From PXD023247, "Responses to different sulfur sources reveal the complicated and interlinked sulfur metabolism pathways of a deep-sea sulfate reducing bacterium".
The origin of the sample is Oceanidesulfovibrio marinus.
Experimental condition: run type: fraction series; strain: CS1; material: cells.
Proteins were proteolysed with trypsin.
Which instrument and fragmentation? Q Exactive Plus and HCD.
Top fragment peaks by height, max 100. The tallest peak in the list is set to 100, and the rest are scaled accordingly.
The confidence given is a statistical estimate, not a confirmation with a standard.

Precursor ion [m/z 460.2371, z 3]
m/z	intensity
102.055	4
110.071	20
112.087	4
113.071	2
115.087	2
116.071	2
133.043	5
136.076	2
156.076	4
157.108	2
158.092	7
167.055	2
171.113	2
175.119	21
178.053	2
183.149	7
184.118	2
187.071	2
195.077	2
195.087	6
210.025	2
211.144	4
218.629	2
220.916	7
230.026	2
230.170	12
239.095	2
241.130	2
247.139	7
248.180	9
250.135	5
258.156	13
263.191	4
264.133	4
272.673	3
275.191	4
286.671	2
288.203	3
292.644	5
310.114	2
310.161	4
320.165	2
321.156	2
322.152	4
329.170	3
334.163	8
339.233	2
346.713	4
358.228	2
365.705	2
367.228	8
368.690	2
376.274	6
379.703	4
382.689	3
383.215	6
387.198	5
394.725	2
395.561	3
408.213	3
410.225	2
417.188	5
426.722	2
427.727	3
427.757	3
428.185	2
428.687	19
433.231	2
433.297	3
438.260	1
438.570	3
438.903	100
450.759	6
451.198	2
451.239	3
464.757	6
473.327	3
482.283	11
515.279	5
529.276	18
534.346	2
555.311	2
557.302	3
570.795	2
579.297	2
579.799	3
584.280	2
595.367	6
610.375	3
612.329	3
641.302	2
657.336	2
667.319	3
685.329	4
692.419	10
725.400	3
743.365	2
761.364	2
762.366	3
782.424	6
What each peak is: y1 175.12; y2 322.15; y3 451.20; b3++ 286.67; b5++ 379.70; b6++ 408.21; b7++ 464.76; b8++ 529.28; y1-H2O 157.11; y1-NH3 158.09; y2-CH4SO 258.16; y3-CH4SO 387.20; y5-CH4SO 557.30; y7-CH4SO 743.37; b3-NH3 555.31; b4-NH3 612.33; precursor-CH4SO+++ 438.90; imm(E) 102.06; imm(R-NH3) 112.09; cleaved tag 230.17
Top candidate: [TMT6plex]-RGEGEGLEM[Oxidation]R
Probability correct: 0.90
Modifications: a TMT 6/10/11-plex tag on the N-terminus and oxidation on M9; Formula: C52[13C]4H96N17[15N]O20S; Monoisotopic mass: 1377.6874 Da; Precursor mass error: +1.5 ppm; Bond coverage: 6 of 9; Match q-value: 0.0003; Stretches of unproven order: R1-E3, G4-E5
Probably co-isolated: [TMT6plex]-HC[Carbamidomethyl]GTPLVAHR (3+), giving y3 383.22; y4 482.28; b3 584.28; y5 595.37; b4 685.33; y6 692.42